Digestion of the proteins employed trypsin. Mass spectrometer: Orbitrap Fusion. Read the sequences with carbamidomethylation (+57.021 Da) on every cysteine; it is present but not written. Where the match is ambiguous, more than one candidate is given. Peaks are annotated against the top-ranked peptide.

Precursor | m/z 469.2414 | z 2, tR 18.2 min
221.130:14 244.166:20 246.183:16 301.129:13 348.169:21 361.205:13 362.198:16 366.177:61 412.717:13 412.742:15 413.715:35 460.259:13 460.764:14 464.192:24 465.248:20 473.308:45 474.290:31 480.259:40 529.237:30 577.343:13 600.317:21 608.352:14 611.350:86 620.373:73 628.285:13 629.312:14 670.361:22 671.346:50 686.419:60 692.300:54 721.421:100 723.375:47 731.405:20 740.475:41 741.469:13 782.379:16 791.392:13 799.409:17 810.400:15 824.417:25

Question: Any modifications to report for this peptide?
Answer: Negative.

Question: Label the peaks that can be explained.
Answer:
246.183	y2
361.205	y3
464.192	b3
474.290	y4
611.350	y5
692.300	b5

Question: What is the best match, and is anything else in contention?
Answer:
  YYHLDVK - firm

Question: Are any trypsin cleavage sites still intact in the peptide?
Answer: Count: 0.

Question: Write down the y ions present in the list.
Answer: y2, y3, y4 and y5.